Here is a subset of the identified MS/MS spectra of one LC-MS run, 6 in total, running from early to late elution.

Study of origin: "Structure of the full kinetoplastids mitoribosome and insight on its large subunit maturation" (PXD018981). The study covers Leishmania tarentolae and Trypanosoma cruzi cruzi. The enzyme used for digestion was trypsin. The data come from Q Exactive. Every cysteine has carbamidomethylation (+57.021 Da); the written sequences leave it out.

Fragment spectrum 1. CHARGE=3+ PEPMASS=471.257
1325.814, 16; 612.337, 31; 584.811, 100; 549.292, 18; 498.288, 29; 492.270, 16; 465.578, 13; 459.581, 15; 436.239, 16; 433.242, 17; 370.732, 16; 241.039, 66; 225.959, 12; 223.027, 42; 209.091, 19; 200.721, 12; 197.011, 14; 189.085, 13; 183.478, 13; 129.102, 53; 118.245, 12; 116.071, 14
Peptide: NKANGGEALPQRR with an M+1 precursor [high]
Calculated mass: 1409.7488 Da
Assignments: 370.73: y6(2+), 492.27: y9(2+), 549.29: y10(2+), 584.81: y11(2+)

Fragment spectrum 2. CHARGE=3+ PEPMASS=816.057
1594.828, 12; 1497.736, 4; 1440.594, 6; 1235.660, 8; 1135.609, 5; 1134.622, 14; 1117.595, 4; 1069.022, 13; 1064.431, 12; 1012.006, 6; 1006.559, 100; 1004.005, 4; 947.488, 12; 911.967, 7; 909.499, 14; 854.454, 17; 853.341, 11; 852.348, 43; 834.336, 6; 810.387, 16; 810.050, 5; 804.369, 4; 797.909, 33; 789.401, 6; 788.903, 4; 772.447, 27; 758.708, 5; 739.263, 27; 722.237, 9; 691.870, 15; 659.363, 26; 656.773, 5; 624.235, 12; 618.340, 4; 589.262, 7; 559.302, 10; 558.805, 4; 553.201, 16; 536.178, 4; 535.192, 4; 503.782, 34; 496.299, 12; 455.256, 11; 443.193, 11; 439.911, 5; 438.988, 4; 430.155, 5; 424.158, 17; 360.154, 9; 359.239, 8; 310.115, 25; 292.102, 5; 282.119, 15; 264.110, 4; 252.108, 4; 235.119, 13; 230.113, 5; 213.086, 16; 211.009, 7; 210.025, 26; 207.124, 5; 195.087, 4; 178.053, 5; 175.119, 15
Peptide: N[Deamidated]GHNEADLPDFTQPHLYHAIR [very high]
Calculated mass: 2445.1462 Da
Assignments: 175.12: y1, 195.09: internal GH, 207.12: internal PH-28, 213.09: internal PD, 230.11: internal TQ, 235.12: internal PH, 252.11: internal HN, 282.12: a3, 292.10: b3-18, 310.12: b3, 359.24: y3, 360.15: internal PDF, 424.16: b4, 430.16: internal NEAD, 455.26: y7(2+), 496.30: y4, 503.78: y8(2+), 535.19: b5-18, 536.18: b5-17, 553.20: b5, 559.30: y9-17(2+), 589.26: internal PDFTQ, 618.34: y10(2+), 624.24: b6, 656.77: b12(2+), 659.36: y5, 691.87: y11(2+), 722.24: b7-17, 739.26: b7, 758.71: y19(3+), 772.45: y6, 788.90: y13-18(2+), 789.40: y13-17(2+), 797.91: y13(2+), 810.05: parent-18(3+), 810.39: parent-17(3+), 834.34: b8-18, 852.35: b8, 854.45: y14(2+), 909.50: y7, 911.97: y15(2+), 947.49: y16(2+), 1006.56: y8, 1012.01: y17(2+), 1064.43: b10, 1069.02: y18(2+), 1117.60: y9-17, 1134.62: y9, 1235.66: y10, 1440.59: b13, 1594.83: y13

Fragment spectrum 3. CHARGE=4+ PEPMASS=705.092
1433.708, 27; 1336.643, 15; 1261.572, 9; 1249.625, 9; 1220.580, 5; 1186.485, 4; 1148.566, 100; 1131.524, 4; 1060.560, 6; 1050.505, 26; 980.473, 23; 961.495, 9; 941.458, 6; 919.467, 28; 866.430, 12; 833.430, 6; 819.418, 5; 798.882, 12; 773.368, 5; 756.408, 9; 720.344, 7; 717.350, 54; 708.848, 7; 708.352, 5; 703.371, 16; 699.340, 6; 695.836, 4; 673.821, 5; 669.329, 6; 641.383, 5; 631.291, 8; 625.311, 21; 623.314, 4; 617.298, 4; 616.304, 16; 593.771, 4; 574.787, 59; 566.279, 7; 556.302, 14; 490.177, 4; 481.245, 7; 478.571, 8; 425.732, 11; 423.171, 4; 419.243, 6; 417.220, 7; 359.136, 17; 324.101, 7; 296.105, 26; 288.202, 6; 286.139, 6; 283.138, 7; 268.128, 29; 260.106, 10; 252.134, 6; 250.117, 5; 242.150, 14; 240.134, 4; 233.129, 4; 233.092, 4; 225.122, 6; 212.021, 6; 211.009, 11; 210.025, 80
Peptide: IQKYNWQVCYPSTPANYFHMLR with an M+1 precursor [very high]
Calculated mass: 2815.3363 Da
Assignments: 225.12: b2-17, 242.15: b2, 260.11: internal VC, 268.13: internal PST-18, 283.14: internal PAN, 286.14: internal PST, 288.20: y2, 296.11: internal CY-28, 324.10: internal CY, 417.22: b6(2+), 419.24: y3, 423.17: internal VCY, 478.57: y12(3+), 481.25: b7(2+), 556.30: y4, 566.28: y9-17(2+), 574.79: y9(2+), 616.30: y10-18(2+), 625.31: y10(2+), 703.37: y5, 708.35: y12-18(2+), 708.85: y12-17(2+), 717.35: y12(2+), 798.88: y13(2+), 833.43: b6, 866.43: y6, 961.50: b7, 980.47: y7, 1060.56: b8, 1131.52: y9-17, 1148.57: y9, 1220.58: b9, 1249.63: y10, 1336.64: y11, 1433.71: y12

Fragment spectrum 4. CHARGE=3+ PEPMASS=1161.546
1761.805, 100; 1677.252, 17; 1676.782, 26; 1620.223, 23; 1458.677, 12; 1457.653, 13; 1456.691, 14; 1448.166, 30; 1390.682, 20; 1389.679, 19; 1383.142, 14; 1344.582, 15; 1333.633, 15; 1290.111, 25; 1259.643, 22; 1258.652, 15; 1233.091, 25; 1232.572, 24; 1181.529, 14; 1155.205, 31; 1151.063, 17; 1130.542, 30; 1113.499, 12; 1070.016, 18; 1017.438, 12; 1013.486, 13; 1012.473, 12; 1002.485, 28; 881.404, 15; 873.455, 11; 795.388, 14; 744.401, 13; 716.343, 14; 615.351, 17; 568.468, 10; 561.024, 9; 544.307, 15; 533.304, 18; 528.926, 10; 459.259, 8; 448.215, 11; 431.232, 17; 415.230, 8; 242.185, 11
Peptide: KLSEEEWDYYLGQYSAQMKQEEEAIQQR with an M+3 precursor [high]
Calculated mass: 3478.5987 Da
Assignments: 242.19: b2, 431.23: y3, 615.35: y5, 716.34: b6, 744.40: y6, 873.46: y7, 1002.49: y8, 1012.47: y17(2+), 1017.44: b8, 1113.50: y9-17, 1130.54: y9, 1258.65: y10, 1389.68: y11, 1390.68: y11 13C, 1456.69: b11

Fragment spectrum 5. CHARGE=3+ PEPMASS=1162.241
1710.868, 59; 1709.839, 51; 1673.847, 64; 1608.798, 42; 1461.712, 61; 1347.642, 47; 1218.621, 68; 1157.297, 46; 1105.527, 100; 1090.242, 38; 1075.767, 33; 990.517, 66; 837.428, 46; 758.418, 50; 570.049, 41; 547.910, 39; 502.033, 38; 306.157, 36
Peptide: IADRLKASQNTCAMLTTFNEIDMTPLIEMR with an M+1 precursor [high]
Calculated mass: 3482.7030 Da
Assignments: 306.16: y2, 758.42: y6, 837.43: b15(2+), 990.52: y8, 1105.53: y9, 1218.62: y10, 1347.64: y11, 1461.71: y12, 1608.80: y13, 1673.85: b15, 1709.84: y14

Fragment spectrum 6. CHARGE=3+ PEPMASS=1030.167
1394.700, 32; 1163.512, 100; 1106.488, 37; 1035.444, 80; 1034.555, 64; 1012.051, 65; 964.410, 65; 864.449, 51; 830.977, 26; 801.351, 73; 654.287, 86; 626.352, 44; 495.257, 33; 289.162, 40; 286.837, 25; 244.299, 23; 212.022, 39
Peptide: VLPSQSLLGPLMEQSDTQGAAYFSYDNR with an M+1 precursor [high]
Calculated mass: 3086.4655 Da
Assignments: 289.16: y2, 626.35: internal PSQSLL, 654.29: y5, 801.35: y6, 964.41: y7, 1035.44: y8, 1106.49: y9, 1163.51: y10